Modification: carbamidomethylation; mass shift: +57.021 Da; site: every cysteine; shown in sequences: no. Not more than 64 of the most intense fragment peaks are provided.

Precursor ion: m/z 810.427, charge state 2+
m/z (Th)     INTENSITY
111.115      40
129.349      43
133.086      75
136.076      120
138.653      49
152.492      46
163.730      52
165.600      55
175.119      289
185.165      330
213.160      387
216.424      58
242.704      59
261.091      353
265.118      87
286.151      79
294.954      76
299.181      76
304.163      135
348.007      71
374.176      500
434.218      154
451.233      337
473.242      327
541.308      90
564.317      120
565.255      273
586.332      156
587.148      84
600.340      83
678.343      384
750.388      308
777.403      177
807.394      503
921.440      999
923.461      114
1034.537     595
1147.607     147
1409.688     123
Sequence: LVMELLNGGELFER
Match confidence: confident, 99%
Also possible: -
PTMs: none
Molecular formula: C72H118N18O22S
Calculated mass: 1618.8389 Da
Intensity explained: 70%
Bonds covered: 10 of 13
Protein match: Ribosomal protein S6 kinase alpha-5 (RPS6KA5, O75582)
Neutral mass: 1618.839 Da
Residues the ladder does not order: L1-V2, M3-E4, G9-E10
Labelled peaks: y1 175.119, y2 304.163, y3 451.233, y4 564.317, y6 750.388, y7 807.394, y8 921.440, y9 1034.537, y10 1147.607, b2 213.160, b4 473.242, b5 586.332, y2-H2O 286.151, a2 185.165, int. ME 261.091, int. MEL 374.176

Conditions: Organism of origin: Homo sapiens. The experiment used HCD for fragmentation.